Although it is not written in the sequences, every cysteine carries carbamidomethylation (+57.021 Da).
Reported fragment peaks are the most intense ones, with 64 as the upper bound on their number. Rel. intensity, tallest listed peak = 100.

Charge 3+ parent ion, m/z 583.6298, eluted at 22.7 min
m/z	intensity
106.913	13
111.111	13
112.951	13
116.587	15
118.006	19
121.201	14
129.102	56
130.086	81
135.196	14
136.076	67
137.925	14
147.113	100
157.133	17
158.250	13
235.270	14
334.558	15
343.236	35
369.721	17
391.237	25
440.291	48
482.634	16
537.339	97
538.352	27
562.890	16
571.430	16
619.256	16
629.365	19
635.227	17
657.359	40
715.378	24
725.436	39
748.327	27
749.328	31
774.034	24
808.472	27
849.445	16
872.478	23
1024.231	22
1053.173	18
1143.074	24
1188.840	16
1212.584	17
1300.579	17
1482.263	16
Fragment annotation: y1 147.113, y3 343.236, y4 440.291, y5 537.339, y7 725.436, b5 657.359, y1-18 129.102, y1-17 130.086, y11-17 1212.584, internal PPPV 391.237, immonium Y 136.076
Match: YLRSHGYM(+15.99)STPPPVK, strong
Formula: C79H121N21O22S
Theoretical neutral mass: 1747.8716 Da
Precursor error: -2.3 ppm
Source protein: Protein FAM210A (FAM210A, Q96ND0)
Protein positions: 215-229
Organism: Homo sapiens
Observed mass: 1747.868 Da
Residues whose order the peaks leave open: Y1-H5, G6-M8, S9-T10, P13-V14

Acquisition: Taxonomy: Homo sapiens. Proteins were digested with trypsin. These are HCD spectra.